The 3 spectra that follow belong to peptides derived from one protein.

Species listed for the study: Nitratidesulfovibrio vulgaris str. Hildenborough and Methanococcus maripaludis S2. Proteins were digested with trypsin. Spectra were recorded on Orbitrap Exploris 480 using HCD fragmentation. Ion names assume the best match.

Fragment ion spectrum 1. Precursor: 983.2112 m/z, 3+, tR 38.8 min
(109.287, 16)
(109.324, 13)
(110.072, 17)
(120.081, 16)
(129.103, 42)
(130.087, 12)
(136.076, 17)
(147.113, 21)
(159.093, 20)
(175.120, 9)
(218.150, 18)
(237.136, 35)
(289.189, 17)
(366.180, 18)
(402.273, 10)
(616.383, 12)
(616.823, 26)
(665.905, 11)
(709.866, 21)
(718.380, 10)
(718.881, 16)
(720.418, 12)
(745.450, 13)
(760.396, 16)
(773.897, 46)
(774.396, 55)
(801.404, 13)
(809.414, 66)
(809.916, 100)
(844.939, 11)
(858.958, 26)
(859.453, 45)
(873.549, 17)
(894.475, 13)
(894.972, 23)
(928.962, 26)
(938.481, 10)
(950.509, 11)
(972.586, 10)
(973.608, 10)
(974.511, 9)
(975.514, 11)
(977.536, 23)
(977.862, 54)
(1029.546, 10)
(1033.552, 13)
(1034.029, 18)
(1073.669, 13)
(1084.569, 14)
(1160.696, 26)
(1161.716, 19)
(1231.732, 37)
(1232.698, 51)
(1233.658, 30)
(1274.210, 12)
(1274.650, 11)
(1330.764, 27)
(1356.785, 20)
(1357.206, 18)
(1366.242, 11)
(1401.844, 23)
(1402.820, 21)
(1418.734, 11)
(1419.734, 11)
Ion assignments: y1 at 147.113; y2 at 218.150; y3 at 289.189; y4 at 402.273; y7 at 745.450; y8 at 873.549; y10 at 1073.669; y11 at 1160.696; y12 at 1231.732; y13^2 at 665.905; y14 at 1401.844; b2 at 237.136; b3 at 366.180; b6 at 720.418; b9 at 1033.552; b11^2 at 616.823; b12 at 1418.734; b12^2 at 709.866; b13^2 at 773.897; b14^2 at 809.414; b15^2 at 858.958; b16^2 at 894.475; y1-18 at 129.103; y1-17 at 130.087; prec-17^3 at 977.536; imm(H) at 110.072; imm(W) at 159.093; b13^2 13C at 774.396; b14^2 13C at 809.916; b15^2 13C at 859.453; b16^2 13C at 894.972; prec-17^3 13C at 977.862; b12 13C at 1419.734
Best hit: VHEVVRPTDAQWQAVASTVKETILAAK, near certain, 99%

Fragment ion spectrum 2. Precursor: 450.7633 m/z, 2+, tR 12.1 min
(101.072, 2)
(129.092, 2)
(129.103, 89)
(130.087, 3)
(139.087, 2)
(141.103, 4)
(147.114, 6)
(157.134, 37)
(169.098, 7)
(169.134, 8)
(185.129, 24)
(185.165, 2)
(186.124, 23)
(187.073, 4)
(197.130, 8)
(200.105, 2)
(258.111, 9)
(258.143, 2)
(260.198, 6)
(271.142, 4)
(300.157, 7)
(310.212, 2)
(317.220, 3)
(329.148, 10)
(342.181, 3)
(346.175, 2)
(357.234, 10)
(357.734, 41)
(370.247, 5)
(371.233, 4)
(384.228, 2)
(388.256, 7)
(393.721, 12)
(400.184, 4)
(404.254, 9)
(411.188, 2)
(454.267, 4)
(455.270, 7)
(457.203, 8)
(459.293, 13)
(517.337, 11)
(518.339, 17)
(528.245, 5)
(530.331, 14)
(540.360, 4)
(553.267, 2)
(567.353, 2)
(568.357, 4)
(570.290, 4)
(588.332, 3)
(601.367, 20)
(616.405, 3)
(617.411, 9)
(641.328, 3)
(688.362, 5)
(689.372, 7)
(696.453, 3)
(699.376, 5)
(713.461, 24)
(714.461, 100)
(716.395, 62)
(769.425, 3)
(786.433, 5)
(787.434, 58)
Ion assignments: y1 at 147.114; y2 at 260.198; y3 at 388.256; y4 at 459.293; y5 at 530.331; y6 at 601.367; y7 at 716.395; y8 at 787.434; b2 at 185.129; b3 at 300.157; b7 at 641.328; y1-18 at 129.103; y1-17 at 130.087; y3-18 at 370.247; y3-17 at 371.233; y7-17 at 699.376; y8-18 at 769.425; a2 at 157.134; int. ADA at 258.111; int. AAQ at 271.142; int. ADAA at 329.148; int. AAAQ at 342.181; int. AAQI at 384.228; imm(Q) at 101.072
Best hit: IADAAAQIK, near certain, 99%
Likely interfering peptide: GKPVISGLK, charge 2, m/z 449.79; its peaks: b2 at 186.124; y3 at 317.220; y4 at 404.254; y5 at 517.337; y6 at 616.405; y7 at 713.461

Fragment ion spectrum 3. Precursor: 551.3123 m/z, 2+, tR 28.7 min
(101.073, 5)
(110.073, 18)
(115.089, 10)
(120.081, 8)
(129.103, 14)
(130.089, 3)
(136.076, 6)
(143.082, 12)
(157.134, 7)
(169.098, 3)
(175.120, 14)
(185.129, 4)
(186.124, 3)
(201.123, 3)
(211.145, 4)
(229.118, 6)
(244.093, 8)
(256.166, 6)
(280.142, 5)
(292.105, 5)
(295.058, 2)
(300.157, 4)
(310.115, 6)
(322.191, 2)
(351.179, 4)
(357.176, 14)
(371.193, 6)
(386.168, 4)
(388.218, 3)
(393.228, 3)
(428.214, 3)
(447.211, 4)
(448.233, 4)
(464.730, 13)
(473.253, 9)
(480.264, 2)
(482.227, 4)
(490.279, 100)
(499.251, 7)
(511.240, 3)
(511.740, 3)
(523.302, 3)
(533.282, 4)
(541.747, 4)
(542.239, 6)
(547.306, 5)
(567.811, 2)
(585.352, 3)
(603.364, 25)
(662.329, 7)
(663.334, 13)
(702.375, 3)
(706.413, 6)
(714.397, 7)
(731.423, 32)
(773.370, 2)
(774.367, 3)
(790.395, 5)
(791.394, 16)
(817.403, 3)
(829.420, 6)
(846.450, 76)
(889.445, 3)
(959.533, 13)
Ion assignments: y1 at 175.120; y2 at 322.191; y3 at 393.228; y4 at 490.279; y5 at 603.364; y6 at 731.423; y7 at 846.450; y8 at 959.533; b2 at 143.082; b3 at 256.166; b4 at 371.193; b5 at 499.251; y4-17 at 473.253; y6-17 at 714.397; y7-17 at 829.420; b5-17 at 482.227; a2 at 115.089; int. AI-28 at 157.134; int. PA at 169.098; int. AI at 185.129; int. ID-28 at 201.123; int. IP at 211.145; int. ID at 229.118; int. DQ at 244.093; int. AID at 300.157; int. IDQ at 357.176; int. AIDQ at 428.214; imm(F) at 120.081
Best hit: AAIDQIPAFR, near certain, 99%

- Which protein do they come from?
  Periplasmic chaperone PpiD (DVU_1065, Q72D64, Nitratidesulfovibrio vulgaris).

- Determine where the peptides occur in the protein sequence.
  AAIDQIPAFR (114-123), IADAAAQIK (293-301), VHEVVRPTDAQWQAVASTVKETILAAK (576-602).

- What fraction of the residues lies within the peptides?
  Covered residues: 46/629 (7%).